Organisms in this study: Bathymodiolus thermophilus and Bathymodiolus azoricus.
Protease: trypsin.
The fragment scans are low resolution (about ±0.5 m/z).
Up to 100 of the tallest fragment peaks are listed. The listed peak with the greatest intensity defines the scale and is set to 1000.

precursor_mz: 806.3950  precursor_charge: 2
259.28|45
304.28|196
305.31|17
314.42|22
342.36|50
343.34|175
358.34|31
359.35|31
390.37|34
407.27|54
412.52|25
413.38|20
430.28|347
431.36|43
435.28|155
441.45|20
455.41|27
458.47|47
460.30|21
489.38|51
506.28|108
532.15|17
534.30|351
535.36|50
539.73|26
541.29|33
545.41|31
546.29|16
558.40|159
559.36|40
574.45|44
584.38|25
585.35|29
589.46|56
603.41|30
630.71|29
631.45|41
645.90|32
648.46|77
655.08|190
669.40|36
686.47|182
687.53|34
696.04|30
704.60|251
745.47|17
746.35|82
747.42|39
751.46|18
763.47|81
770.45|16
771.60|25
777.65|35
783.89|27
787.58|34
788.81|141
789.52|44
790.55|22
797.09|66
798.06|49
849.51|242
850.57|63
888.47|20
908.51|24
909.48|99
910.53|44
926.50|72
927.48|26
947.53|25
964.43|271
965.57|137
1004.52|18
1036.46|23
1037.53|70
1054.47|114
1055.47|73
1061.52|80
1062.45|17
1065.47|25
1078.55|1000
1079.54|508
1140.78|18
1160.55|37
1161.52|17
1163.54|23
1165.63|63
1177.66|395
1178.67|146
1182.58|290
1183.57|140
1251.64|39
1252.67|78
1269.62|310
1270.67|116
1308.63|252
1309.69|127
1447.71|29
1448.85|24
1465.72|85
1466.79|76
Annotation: 304.28: b3 | 343.34: y3 | 407.27: a4 | 430.28: y4 | 431.36: y4 isotope | 435.28: b4 | 506.28: a5 | 534.30: b5 | 535.36: b5 isotope | 541.29: y5-NH3 | 558.40: y5 | 559.36: y5 isotope | 589.46: y10++ | 631.45: b6-NH3 | 648.46: b6 | 655.08: y11++ | 669.40: y6-NH3 | 686.47: y6 | 687.53: y6 isotope | 704.60: y12++ | 745.47: b7-H2O | 746.35: b7-NH3 | 747.42: b7-NH3 isotope | 763.47: b7 | 849.51: y7 | 850.57: y7 isotope | 908.51: b8-H2O | 909.48: b8-NH3 | 910.53: b8-NH3 isotope | 926.50: b8 | 927.48: b8 isotope | 947.53: y8-NH3 | 964.43: y8 | 965.57: y8 isotope | 1036.46: b9-H2O | 1037.53: b9-NH3 | 1054.47: b9 | 1055.47: b9 isotope | 1061.52: y9-NH3 | 1062.45: y9-NH3 isotope | 1078.55: y9 | 1079.54: y9 isotope | 1160.55: y10-NH3 | 1161.52: y10-NH3 isotope | 1165.63: b10-NH3 | 1177.66: y10 | 1178.67: y10 isotope | 1182.58: b10 | 1183.57: b10 isotope | 1251.64: b11-H2O | 1252.67: b11-NH3 | 1269.62: b11 | 1270.67: b11 isotope | 1308.63: y11 | 1309.69: y11 isotope | 1447.71: b13-H2O | 1465.72: b13 | 1466.79: b13 isotope
Top hit: GFVMVNDYQQSPVK (99%)
PTMs: none
Measured neutral mass: 1610.775 Da